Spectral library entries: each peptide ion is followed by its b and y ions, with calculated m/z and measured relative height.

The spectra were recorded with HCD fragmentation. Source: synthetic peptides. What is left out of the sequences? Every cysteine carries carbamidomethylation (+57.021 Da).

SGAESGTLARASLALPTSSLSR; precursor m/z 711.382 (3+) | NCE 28
    pico 145.0608 intens. 6 (b_2)
    pico 175.1190 intens. 3 (y_1)
    pico 216.0979 intens. 11 (b_3)
    pico 345.1405 intens. 8 (b_4)
    pico 374.2034 intens. 40 (y_7 2+)
    pico 430.7455 intens. 5 (y_8 2+)
    pico 432.1725 intens. 3 (b_5)
    pico 462.2671 intens. 2 (y_4)
    pico 501.2542 intens. 3 (b_11 2+)
    pico 544.7702 intens. 6 (b_12 2+)
    pico 549.2991 intens. 6 (y_5)
    pico 601.3122 intens. 7 (b_13 2+)
    pico 636.8307 intens. 22 (b_14 2+)
    pico 650.3468 intens. 7 (y_6)
    pico 693.3728 intens. 7 (b_15 2+)
    pico 715.4097 intens. 5 (y_14 2+)
    pico 747.3995 intens. 100 (y_7)
    pico 771.9517 intens. 7 (y_15 2+)
    pico 822.4756 intens. 7 (y_16 2+)
    pico 850.9863 intens. 20 (y_17 2+)
    pico 860.4836 intens. 10 (y_8)
    pico 894.5023 intens. 37 (y_18 2+)
    pico 930.4639 intens. 2 (b_10)
    pico 931.5208 intens. 8 (y_9)
    pico 959.0236 intens. 13 (y_19 2+)
    pico 994.5422 intens. 3 (y_20 2+)
    pico 1001.5010 intens. 2 (b_11)
    pico 1088.5331 intens. 3 (b_12)
    pico 1201.6172 intens. 2 (b_13)
    pico 1272.6543 intens. 9 (b_14)
    pico 1385.7383 intens. 8 (b_15)

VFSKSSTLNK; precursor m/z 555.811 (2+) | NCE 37
    pico 147.1128 intens. 100 (y_1)
    pico 247.1441 intens. 45 (b_2)
    pico 261.1557 intens. 53 (y_2)
    pico 374.2398 intens. 14 (y_3)
    pico 389.2269 intens. 17 (y_7 2+)
    pico 432.7429 intens. 26 (y_8 2+)
    pico 475.2875 intens. 13 (y_4)
    pico 506.2771 intens. 45 (y_9 2+)
    pico 562.3195 intens. 18 (y_5)
    pico 649.3515 intens. 99 (y_6)
    pico 777.4465 intens. 30 (y_7)
    pico 864.4785 intens. 88 (y_8)
    pico 1011.5469 intens. 17 (y_9)

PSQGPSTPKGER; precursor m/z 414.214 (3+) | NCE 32
    pico 175.1190 intens. 26 (y_1)
    pico 185.0921 intens. 21 (b_2)
    pico 293.6690 intens. 37 (y_5 2+)
    pico 361.1830 intens. 33 (y_3)
    pico 370.1721 intens. 11 (b_4)
    pico 436.2352 intens. 37 (y_8 2+)
    pico 464.7460 intens. 84 (y_9 2+)
    pico 489.2780 intens. 29 (y_4)
    pico 572.2913 intens. 38 (y_11 2+)
    pico 586.3307 intens. 100 (y_5)
    pico 687.3784 intens. 14 (y_6)
    pico 774.4105 intens. 19 (y_7)
    pico 871.4632 intens. 23 (y_8)
    pico 928.4847 intens. 61 (y_9)